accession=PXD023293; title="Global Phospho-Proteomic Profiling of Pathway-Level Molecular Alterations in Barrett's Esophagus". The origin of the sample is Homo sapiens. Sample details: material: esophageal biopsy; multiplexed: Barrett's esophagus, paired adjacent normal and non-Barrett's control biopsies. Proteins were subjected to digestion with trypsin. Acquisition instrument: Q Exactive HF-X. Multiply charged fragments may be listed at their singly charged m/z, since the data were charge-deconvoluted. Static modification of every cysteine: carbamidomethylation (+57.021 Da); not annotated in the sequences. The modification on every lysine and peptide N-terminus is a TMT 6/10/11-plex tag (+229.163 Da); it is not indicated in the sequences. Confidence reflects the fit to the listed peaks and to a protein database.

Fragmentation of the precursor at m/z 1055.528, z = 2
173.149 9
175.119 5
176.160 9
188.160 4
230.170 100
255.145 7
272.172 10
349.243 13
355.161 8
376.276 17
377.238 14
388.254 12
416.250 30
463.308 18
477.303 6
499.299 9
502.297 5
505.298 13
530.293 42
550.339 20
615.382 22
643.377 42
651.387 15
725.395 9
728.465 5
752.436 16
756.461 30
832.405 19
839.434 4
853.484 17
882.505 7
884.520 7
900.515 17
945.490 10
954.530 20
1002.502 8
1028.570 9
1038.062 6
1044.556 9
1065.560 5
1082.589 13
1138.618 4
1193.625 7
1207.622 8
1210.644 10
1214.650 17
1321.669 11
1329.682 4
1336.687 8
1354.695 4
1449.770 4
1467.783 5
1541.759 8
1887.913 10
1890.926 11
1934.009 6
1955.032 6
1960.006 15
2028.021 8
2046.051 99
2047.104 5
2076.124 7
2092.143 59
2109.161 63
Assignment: FQM(+15.99)EDLVYNPEQVPR
Conf.: fairly high, 90%
Modifications: oxidation on M3 | Molecular formula: C91[13C]4H145N22[15N]O29S | Monoisotopic mass: 2109.0404 Da | Intensity explained: 28% | Cleavages seen: 10 of 14 | From protein: Alpha-2-macroglobulin-like protein 1 (A2ML1, A8K2U0) | Residues: 419-433 | Species: Homo sapiens | Measured neutral mass: 2109.041 Da | Residues whose order the peaks leave open: M3-E4, L6-V7, P10-E11, Q12-V13
Fragment ions: 175.119: y1, 230.170: tag ion, 255.145: y2-NH3, 272.172: y2, 349.243: a1, 377.238: b1, 477.303: a2, 499.299: y4, 505.298: b2, 725.395: y6, 832.405: b5-CH4SO, 839.434: y7, 945.490: b6-CH4SO, 1002.502: y8, 1044.556: b7-CH4SO, 1207.622: b8-CH4SO, 1214.650: y10, 1321.669: b9-CH4SO, 1329.682: y11, 1541.759: y13-CH4SO